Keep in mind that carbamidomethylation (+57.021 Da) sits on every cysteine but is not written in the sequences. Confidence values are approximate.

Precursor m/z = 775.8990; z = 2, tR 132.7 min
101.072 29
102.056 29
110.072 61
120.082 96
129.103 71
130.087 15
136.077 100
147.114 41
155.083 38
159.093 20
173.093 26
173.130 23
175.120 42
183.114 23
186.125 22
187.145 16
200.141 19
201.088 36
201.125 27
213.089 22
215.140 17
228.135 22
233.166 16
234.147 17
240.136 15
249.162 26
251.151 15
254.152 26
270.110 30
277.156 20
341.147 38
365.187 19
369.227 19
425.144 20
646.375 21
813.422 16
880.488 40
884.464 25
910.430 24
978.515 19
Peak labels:
y1: 147.11
y2: 234.15
y7: 813.42
y8: 884.46
b2: 228.14
y1-H2O: 129.10
y1-NH3: 130.09
a2: 200.14
internal PDQ: 341.15
Imm-Q: 101.07
Imm-F: 120.08
Match: LNPDQVASFLMTSK
Estimated confidence: probable, 90%
Modified residues: none
Formula: C68H111N17O22S
Calculated monoisotopic mass: 1549.7810 Da
Precursor mass error: +1.6 ppm
Intensity explained: 32%
From protein: Cta3p (CTA3, A0A1D8PF53)
Location: 313-326
Organism: Candida albicans
Order not shown by the fragments: L1-N2, P3-V6, S8-T12

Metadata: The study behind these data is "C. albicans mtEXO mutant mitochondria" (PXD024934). The analysed material came from Candida albicans. Proteolytic enzyme: trypsin. Spectra from LTQ Orbitrap Elite, fragmentation method HCD.